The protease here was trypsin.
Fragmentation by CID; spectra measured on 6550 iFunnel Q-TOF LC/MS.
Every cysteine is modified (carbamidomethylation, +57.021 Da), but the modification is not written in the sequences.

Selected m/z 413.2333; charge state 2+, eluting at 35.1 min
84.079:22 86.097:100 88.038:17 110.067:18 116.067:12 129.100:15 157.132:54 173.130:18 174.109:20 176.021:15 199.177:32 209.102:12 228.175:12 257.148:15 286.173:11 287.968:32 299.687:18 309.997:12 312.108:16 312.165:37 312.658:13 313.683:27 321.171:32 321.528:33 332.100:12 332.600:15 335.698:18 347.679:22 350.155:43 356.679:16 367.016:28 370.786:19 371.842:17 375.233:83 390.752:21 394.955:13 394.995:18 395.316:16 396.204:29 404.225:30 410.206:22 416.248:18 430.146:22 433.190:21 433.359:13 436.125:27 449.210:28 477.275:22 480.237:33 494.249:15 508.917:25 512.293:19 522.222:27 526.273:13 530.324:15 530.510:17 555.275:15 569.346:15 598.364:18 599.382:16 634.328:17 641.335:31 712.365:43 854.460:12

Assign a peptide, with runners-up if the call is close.
IAEHTVR
Certainty: good

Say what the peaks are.
86.097: immonium L/I | 375.233: y3 | 157.132: a2 | 712.365: y6 | 312.165: y5-H2O++ | 321.171: y5++ | 641.335: y5 | 404.225: parent-H2O++ | 347.679: y6-H2O++ | 512.293: y4 | 312.658: y5-NH3++ | 286.173: a3

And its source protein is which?
Fructose-bisphosphate aldolase (L484_013807, W9R450, Morus notabilis), residues 243 to 249.

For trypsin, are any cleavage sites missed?
Zero.

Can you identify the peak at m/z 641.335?
m/z 641.335 is identified as y5, representing the last 5 residues (EHTVR), charge 1+.